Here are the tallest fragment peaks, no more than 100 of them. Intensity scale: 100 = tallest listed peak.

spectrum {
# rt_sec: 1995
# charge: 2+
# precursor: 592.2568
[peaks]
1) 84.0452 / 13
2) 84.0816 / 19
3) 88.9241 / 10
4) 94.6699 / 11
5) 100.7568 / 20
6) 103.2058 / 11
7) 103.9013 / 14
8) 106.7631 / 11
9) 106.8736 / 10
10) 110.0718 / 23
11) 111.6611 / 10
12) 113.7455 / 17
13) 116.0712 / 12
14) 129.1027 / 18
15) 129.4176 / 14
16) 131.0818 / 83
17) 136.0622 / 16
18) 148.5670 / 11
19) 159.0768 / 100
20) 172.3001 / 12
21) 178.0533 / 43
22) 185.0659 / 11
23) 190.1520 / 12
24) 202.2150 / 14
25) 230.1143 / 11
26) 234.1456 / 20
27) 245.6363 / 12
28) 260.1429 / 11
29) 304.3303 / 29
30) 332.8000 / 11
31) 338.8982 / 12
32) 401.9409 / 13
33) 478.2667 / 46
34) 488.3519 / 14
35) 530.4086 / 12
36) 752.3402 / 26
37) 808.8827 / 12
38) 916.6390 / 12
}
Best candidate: SAASDGGC(cam)PFSK
Probability correct: 0.90
Calculated mass: 1182.4975 Da
Precursor error: +1.3 ppm
Matched intensity: 42%
Bonds covered: 5 of 11
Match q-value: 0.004
Measured neutral mass: 1182.499 Da
Stretches of unproven order: S1-A2, S4-D5, G6-C8, P9-F10, S11-K12
Labelled peaks:
b2: 159.0768
a2: 131.0818
y4: 478.2667
y7: 752.3402
y2: 234.1456
immonium K-NH3: 84.0816
y1-H2O: 129.1027
b3: 230.1143

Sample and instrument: Proteins were proteolysed with trypsin. These spectra were measured on Q Exactive.